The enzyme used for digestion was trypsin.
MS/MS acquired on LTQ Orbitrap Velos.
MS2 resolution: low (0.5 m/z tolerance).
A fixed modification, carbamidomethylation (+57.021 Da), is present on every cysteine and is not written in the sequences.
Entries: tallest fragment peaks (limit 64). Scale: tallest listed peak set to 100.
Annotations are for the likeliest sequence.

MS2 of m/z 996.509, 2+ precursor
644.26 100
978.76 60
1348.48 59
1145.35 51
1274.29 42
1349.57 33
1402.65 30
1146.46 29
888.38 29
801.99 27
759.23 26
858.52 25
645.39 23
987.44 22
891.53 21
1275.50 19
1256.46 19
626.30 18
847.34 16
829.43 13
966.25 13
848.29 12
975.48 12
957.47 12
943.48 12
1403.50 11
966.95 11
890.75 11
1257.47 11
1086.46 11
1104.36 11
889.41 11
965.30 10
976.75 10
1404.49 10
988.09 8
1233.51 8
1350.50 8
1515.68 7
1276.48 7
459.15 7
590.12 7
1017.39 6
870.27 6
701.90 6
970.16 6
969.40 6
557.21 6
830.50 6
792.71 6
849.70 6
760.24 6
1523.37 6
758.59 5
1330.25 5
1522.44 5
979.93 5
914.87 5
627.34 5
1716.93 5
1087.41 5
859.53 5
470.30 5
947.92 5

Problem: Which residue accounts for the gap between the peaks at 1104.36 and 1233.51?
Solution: They sit 129.15 apart, and that matches glutamate (E) (residue mass 129.04).

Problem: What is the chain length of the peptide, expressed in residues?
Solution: Residue count: 17.

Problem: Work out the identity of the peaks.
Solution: y6 at 644.26, b11 at 1348.48, y10 at 1145.35, y11 at 1274.29, b11 13C at 1349.57, y12 at 1402.65, y10 13C at 1146.46, y8 at 888.38, y14²⁺ at 801.99, y7 at 759.23, y15²⁺ at 858.52, y6 13C at 645.39, precursor-H2O²⁺ at 987.44, y11-H2O at 1256.46, y6-H2O at 626.30, b7 at 847.34, b7-H2O at 829.43, b8 at 975.48, b8-H2O at 957.47, y12 13C at 1403.50, y11-H2O 13C at 1257.47, b9-H2O at 1086.46, b9 at 1104.36, y8 13C at 889.41, b10 at 1233.51, y13 at 1515.68, b4-H2O at 459.15, b5 at 590.12, y9 at 1017.39, y8-H2O at 870.27, y12²⁺ at 701.90, y5 at 557.21, y7 13C at 760.24, y13²⁺ at 758.59, y16²⁺ at 914.87, b15 at 1716.93, y4 at 470.30

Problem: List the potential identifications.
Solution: YLLSLKEKEEDSSGHTR (firm)

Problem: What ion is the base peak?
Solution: m/z 644.26 is assigned as y6, that is, the last 6 residues (SSGHTR), charge 1+.